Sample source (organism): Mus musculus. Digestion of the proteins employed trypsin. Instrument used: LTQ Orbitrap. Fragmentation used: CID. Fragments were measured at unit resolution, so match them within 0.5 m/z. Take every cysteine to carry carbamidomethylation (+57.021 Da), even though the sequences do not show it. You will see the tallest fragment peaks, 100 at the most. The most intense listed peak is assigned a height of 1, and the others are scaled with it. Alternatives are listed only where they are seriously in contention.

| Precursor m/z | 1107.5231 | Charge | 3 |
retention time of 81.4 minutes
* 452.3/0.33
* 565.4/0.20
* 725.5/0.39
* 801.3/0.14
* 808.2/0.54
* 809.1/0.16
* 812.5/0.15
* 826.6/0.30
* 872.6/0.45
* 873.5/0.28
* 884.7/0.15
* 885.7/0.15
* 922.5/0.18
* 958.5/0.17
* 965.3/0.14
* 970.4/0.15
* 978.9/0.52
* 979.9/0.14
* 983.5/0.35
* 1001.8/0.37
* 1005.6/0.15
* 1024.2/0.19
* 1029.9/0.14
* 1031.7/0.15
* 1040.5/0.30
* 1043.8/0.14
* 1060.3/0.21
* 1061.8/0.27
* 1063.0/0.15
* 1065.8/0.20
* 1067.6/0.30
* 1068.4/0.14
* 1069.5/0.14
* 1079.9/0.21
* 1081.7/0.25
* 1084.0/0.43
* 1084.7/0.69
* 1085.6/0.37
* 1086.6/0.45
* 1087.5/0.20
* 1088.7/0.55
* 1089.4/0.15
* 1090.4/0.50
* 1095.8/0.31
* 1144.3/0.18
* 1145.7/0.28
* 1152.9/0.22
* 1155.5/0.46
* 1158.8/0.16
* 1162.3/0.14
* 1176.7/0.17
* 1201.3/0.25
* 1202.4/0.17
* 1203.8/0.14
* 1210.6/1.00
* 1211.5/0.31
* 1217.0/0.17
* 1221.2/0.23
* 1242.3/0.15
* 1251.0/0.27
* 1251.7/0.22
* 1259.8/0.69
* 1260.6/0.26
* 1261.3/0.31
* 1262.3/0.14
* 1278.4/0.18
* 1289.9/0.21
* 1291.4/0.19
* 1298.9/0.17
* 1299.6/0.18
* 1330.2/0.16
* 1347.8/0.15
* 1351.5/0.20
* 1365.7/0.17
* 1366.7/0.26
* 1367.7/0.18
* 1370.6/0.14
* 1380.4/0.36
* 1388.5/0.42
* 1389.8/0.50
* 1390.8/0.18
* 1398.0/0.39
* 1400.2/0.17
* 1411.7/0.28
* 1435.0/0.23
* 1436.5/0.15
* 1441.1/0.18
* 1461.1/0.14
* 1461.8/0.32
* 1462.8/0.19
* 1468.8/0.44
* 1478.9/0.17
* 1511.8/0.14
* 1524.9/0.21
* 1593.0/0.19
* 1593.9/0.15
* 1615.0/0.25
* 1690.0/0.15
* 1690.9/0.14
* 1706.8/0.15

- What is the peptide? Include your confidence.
  1. SIVVFGSIVNEGYLNNPEEEEEFCIYNR, 0.99

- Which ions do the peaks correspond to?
  452.3 = y3 | 565.4 = y4 | 725.5 = y5 | 808.2 = y12++ | 872.6 = y6 | 873.5 = y6 M+1 | 884.7 = b9-H2O | 978.9 = y15++ | 1001.8 = y7 | 1031.7 = b19++ | 1060.3 = y16++ | 1088.7 = y17++ | 1145.7 = b11 | 1259.8 = y9 or y20++ | 1289.9 = b23-H2O++ | 1298.9 = b23++ | 1347.8 = b13-H2O | 1365.7 = b13 | 1388.5 = y23++ or y10 | 1461.8 = y24++ | 1478.9 = b14 | 1593.0 = b15 | 1593.9 = b15 M+1 | 1706.8 = b16

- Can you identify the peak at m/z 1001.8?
  It is y7 at m/z 1001.8: the last 7 residues (EFCIYNR), charge 1+.

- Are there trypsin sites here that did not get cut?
  No.